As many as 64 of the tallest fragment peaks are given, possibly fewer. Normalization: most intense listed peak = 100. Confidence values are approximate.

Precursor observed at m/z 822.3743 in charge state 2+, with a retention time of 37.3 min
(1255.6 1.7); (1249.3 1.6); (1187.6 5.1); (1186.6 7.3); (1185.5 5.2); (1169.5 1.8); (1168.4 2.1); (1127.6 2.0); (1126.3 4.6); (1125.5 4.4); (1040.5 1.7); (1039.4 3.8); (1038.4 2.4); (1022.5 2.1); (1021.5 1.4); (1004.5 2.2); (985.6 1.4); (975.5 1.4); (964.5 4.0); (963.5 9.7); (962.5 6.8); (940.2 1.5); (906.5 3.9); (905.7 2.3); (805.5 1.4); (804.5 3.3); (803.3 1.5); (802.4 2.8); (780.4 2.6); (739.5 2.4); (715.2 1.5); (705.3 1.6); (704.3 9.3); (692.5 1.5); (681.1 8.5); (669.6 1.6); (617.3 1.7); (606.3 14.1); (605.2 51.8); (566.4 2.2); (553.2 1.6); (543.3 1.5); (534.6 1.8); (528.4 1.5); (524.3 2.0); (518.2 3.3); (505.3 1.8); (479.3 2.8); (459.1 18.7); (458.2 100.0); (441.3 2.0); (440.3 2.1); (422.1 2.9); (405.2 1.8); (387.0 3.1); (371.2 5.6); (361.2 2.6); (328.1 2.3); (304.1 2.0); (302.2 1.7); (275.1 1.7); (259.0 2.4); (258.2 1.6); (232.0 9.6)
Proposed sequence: LEQM(+15.99)YGSN(+0.98)VFPEGR
Certainty: fairly high
Modified residues: oxidation on M4 and deamidation on N8
Elemental formula: C71H106N18O25S
Mass error: +2.6 ppm
Backbone bonds with an ion: 9 of 13
Protein's organism: Mus musculus
Order taken from the database: L1-Q3, S7-N8, G13-R14
Ions assigned: 232.0 -> y_2; 361.2 -> y_3; 371.2 -> b_3; 440.3 -> y_4-H2O; 458.2 -> y_4; 459.1 -> y_4 M+1; 518.2 -> b_4; 605.2 -> y_5; 606.3 -> y_5 M+1; 681.1 -> b_5; 704.3 -> y_6; 705.3 -> y_6 M+1; 906.5 -> y_8; 963.5 -> y_9; 964.5 -> y_9 M+1; 1039.4 -> b_9; 1040.5 -> b_9 M+1; 1126.3 -> y_10; 1168.4 -> b_10-H2O; 1186.6 -> b_10; 1187.6 -> b_10 M+1

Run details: The analysed material came from Mus musculus. Sperm lysed in RIPA with DTT; SDS-PAGE, lanes cut into 12 fractions, in-gel tryptic digestion; nanoAcquity LC on HSS-T3 C18 column coupled to LTQ Orbitrap Elite; label-free quantification. Protein digestion was performed with trypsin. Acquisition details: instrument LTQ Orbitrap Elite, fragmentation CID. Expect fragment mass errors of up to 0.5 m/z.